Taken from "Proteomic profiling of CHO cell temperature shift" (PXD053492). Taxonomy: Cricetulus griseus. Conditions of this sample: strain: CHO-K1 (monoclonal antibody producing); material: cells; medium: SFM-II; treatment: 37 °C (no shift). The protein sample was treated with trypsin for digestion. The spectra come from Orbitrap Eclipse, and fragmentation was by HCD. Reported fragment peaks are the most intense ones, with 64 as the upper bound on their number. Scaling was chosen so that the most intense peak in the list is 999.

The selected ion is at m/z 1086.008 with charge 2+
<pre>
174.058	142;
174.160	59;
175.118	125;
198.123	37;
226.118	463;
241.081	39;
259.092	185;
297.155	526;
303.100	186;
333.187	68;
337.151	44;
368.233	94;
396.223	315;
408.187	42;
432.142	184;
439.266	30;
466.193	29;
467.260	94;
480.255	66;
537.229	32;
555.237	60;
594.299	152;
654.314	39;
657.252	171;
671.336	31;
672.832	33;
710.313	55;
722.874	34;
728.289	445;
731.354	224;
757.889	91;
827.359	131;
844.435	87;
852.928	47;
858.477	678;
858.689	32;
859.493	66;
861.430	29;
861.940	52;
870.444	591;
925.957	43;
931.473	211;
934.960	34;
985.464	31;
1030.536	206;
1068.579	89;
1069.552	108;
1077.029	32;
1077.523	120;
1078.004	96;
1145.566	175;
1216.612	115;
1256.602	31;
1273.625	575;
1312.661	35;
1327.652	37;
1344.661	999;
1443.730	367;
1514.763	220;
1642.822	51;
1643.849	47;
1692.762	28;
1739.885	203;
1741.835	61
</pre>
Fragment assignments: 175.118 [y1] | 333.187 [y3] | 480.255 [y4] | 594.299 [y5] | 731.354 [y6] | 844.435 [y7] | 931.473 [y8] | 1030.536 [y9] | 1145.566 [y10] | 1216.612 [y11] | 1273.625 [y12] | 1344.661 [y13] | 672.832 [y13²⁺] | 1443.730 [y14] | 1514.763 [y15] | 757.889 [y15²⁺] | 1642.822 [y16] | 1739.885 [y17] | 870.444 [y17²⁺] | 934.960 [y18²⁺] | 174.058 [b1] | 303.100 [b2] | 432.142 [b3] | 657.252 [b5] | 728.289 [b6] | 827.359 [b7] | 1256.602 [y12-NH3] | 861.430 [y17-H2O²⁺] | 925.957 [y18-H2O²⁺] | 198.123 [internal PQ-CO] | 226.118 [internal PQ] | 241.081 [internal EE-H2O] | 259.092 [internal EE] | 297.155 [internal PQA] | 396.223 [internal PQAV] | 467.260 [internal PQAVA]
Possible peptides:
1. [Acetyl]-MEEPQAVAGADVSLHNFSAR, probability 99%
Modifications: acetylation on the N-terminus
Formula: C92H143N27O32S
Explained intensity: 78%
Bonds covered: 18 of 19
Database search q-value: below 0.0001
Protein's organism: Cricetulus griseus
Stretches of unproven order: S18-A19